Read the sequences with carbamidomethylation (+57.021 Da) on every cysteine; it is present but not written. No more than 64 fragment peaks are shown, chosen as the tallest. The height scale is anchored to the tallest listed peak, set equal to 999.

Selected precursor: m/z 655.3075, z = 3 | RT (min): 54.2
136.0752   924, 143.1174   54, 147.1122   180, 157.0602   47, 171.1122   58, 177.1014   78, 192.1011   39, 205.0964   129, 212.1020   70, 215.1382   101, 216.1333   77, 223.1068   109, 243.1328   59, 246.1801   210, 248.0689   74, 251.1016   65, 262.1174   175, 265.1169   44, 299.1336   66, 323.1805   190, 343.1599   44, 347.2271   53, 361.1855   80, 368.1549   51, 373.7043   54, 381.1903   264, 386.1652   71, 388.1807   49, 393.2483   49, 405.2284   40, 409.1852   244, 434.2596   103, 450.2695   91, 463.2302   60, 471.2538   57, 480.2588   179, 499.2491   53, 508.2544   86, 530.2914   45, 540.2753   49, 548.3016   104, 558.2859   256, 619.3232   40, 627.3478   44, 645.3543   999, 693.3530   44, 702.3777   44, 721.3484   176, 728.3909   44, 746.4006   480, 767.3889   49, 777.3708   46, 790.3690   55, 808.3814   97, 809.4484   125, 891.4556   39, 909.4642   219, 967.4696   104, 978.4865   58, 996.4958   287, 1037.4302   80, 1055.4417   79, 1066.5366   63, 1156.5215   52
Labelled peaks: {"imm. Y": 136.0752, "int(GL-CO)": 143.1174, "y_1+": 147.1122, "int(GL)": 171.1122, "int(PN)": 212.1020, "b_2+": 216.1333, "b_5++": 223.1068, "int(SC)": 248.0689, "int(YS)": 251.1016, "int(YT)": 265.1169, "int(PNS)": 299.1336, "y_6++": 323.1805, "int(GDGL)": 343.1599, "y_3+": 347.2271, "y_7++": 373.7043, "int(PNSS)": 386.1652, "b_4+": 388.1807, "y_4+": 434.2596, "int(PNSSL)": 499.2491, "y_5-H2O+": 530.2914, "b_6-H2O+": 540.2753, "y_5+": 548.3016, "b_6+": 558.2859, "y_6-H2O+": 627.3478, "y_6+": 645.3543, "a_7+": 693.3530, "b_7+": 721.3484, "y_7-H2O+": 728.3909, "y_7+": 746.4006, "b_8-H2O+": 790.3690, "b_8+": 808.3814, "y_8-H2O+": 891.4556, "y_8+": 909.4642, "y_9-H2O+": 978.4865, "y_9+": 996.4958, "b_10-H2O+": 1037.4302, "b_10+": 1055.4417, "y_10+": 1156.5215}
Candidate sequences:
#1 SKGDGLYSCSYTPNSSLK (almost certain, 99%)
Precursor mass error: +0.7 ppm
Intensity explained: 69%
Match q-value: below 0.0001
Protein match: Filamin B (FLNB, A0A671XTP3)
Measured neutral mass: 1962.901 Da
Residues the ladder does not order: S1-K2, G3-D4, S16-L17

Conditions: Taxonomy: Sparus aurata. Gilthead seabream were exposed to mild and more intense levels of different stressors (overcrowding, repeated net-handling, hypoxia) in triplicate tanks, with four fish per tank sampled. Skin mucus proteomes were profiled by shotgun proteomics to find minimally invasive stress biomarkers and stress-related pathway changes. Sample details: material: skin mucus; treatment: hypoxia. Proteolysis was carried out with trypsin. Acquired on Q Exactive.